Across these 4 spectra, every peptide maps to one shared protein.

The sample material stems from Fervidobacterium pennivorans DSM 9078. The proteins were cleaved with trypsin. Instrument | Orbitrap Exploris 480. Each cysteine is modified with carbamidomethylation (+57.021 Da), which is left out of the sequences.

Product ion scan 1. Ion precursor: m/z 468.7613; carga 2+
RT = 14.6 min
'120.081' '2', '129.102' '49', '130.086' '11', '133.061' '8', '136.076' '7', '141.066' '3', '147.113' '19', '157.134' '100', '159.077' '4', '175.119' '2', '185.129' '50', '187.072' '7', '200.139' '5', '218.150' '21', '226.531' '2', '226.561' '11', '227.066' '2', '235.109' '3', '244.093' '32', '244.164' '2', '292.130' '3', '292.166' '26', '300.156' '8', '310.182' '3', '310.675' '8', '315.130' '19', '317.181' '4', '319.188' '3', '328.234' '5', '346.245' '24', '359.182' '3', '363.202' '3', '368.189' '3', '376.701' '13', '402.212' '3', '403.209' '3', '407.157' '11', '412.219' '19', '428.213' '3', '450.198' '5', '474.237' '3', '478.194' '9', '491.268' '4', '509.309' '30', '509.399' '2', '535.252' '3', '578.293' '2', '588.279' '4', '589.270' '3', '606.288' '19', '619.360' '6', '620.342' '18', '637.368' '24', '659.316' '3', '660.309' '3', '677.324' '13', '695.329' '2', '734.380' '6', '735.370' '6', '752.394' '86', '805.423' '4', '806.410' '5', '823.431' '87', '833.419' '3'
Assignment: LADQYKAK
Conf.: almost certain, 99%
Could also be: none close
Marked peaks:
ion	m/z
y(1)-H2O	129.102
y(1)-NH3	130.086
imm. Y	136.076
y(1)	147.113
a(2)	157.134
internal AD-CO	159.077
b(2)	185.129
internal AD	187.072
y(2)-H2O	200.139
y(2)	218.150
internal DQ	244.093
internal QY	292.130
internal YK	292.166
b(3)	300.156
y(5)-NH3++	310.675
internal ADQ	315.130
y(5)++	319.188
y(3)-H2O	328.234
y(3)	346.245
internal YKA	363.202
y(6)-NH3++	368.189
y(6)++	376.701
internal DQY	407.157
y(7)++	412.219
b(4)	428.213
internal ADQY	478.194
y(4)	509.309
internal DQYK	535.252
y(5)-NH3	620.342
y(5)	637.368
y(6)-H2O	734.380
y(6)-NH3	735.370
y(6)	752.394
y(7)-H2O	805.423
y(7)-NH3	806.410
y(7)	823.431

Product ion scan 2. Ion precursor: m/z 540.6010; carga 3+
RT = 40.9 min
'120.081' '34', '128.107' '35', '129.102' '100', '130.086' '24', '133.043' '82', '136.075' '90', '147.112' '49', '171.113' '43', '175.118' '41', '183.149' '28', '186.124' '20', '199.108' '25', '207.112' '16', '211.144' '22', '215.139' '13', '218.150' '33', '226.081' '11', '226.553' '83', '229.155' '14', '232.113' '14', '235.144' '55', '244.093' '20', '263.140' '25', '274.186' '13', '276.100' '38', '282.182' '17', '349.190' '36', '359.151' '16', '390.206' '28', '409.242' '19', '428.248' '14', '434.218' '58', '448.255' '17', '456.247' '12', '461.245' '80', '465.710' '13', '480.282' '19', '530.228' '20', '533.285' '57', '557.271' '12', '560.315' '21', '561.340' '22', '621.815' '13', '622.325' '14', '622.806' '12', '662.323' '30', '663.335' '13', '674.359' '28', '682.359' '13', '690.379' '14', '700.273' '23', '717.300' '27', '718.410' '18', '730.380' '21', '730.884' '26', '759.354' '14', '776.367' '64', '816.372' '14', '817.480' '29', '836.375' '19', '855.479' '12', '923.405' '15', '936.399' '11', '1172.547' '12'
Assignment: CPSRTDVNELVMAK
Conf.: almost certain, 99%
Could also be: none close
Marked peaks:
ion	m/z
y(1)-H2O	129.102
y(1)-NH3	130.086
a(1)	133.043
y(1)	147.112
y(2)	218.150
y(3)	349.190
b(6)++	359.151
y(4)	448.255
internal VNEL	456.247
b(8)++	465.710
b(9)++	530.228
y(5)	561.340
y(6)	690.379
b(6)-NH3	700.273
b(6)	717.300
y(13)++	730.380
y(13)++ isotope	730.884
b(7)	816.372
b(10)	1172.547

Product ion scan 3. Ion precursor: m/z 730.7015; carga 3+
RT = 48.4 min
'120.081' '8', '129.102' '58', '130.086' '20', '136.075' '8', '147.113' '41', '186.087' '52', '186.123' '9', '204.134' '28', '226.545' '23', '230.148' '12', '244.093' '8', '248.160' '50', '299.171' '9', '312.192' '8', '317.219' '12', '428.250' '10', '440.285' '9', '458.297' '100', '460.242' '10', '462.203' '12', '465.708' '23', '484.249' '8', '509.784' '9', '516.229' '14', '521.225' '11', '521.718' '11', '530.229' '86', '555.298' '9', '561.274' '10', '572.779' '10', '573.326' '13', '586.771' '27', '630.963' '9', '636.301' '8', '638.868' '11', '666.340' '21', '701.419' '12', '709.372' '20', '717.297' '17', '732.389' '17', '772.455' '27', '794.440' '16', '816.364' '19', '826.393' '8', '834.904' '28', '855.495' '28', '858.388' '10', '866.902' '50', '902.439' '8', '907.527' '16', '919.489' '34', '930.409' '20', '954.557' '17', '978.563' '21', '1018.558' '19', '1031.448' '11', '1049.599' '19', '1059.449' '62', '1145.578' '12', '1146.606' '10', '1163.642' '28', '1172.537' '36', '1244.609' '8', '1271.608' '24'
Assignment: CPSRTDVNELVM[Oxidation]AKDPLTK
Conf.: almost certain, 99%
Could also be: none close
Marked peaks:
ion	m/z
y(1)-H2O	129.102
y(1)-NH3	130.086
y(1)	147.113
y(2)-H2O	230.148
internal NE	244.093
y(2)	248.160
internal PLT	312.192
y(4)-H2O	440.285
y(4)	458.297
internal M[Oxidation]AKD	462.203
b(8)++	465.708
y(9)++	509.784
b(9)-H2O++	521.225
b(9)-NH3++	521.718
b(9)++	530.229
y(5)	573.326
b(10)++	586.771
b(11)++	636.301
y(6)	701.419
prec-CH4SO+++	709.372
b(6)	717.297
y(7)	772.455
b(7)	816.364
y(8)-CH4SO	855.495
b(15)-NH3++	858.388
b(15)++	866.902
y(8)	919.489
b(8)	930.409
y(9)-CH4SO	954.557
y(9)	1018.558
b(9)	1059.449
b(10)	1172.537
b(11)	1271.608

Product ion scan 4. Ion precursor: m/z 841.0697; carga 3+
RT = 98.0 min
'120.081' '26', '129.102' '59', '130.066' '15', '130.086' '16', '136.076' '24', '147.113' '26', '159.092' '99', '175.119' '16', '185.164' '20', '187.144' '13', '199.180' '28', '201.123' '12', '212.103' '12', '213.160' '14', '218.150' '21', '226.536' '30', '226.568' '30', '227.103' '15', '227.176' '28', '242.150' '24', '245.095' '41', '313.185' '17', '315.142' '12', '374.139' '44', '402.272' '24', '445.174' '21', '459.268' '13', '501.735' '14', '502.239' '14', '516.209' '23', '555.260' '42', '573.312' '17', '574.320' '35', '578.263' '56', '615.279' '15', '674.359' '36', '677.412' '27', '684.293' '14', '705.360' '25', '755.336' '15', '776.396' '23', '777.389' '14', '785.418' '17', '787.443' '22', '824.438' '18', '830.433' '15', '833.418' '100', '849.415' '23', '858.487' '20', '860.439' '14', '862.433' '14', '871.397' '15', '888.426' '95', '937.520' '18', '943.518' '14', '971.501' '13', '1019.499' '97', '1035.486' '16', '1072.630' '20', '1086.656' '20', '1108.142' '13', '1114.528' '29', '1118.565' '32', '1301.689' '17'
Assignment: YGLPM[Oxidation]PNVPEM[Oxidation]AAVWGAMGDALAK
Conf.: almost certain, 99%
Could also be: none close
Marked peaks:
ion	m/z
y(1)-H2O	129.102
y(1)-NH3	130.086
imm. Y	136.076
y(1)	147.113
imm. W	159.092
y(2)-NH3	201.123
internal PN	212.103
y(2)	218.150
internal PE	227.103
internal AAV	242.150
internal PM[Oxidation]	245.095
internal PEM[Oxidation]	374.139
y(4)	402.272
internal PEM[Oxidation]A	445.174
y(10)-NH3++	501.735
y(10)-NH3++ isotope	502.239
internal PEM[Oxidation]AA	516.209
internal PM[Oxidation]PNV	555.260
y(6)	574.320
b(5)	578.263
internal PEM[Oxidation]AAV	615.279
y(7)	705.360
y(8)	776.396
y(9)	833.418
a(8)	860.439
b(8)-NH3	871.397
b(8)	888.426
y(10)	1019.499
b(10)	1114.528
y(11)	1118.565

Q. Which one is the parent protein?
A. Maltose-binding periplasmic protein (Ferpe_0984, H9UC51).

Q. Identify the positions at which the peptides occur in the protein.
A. LADQYKAK (39-46), CPSRTDVNELVMAK (321-334), CPSRTDVNELVMAKDPLTK (321-339), YGLPMPNVPEMAAVWGAMGDALAK (348-371).

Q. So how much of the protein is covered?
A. The sequence coverage is 51 of 395 residues, equal to 13%.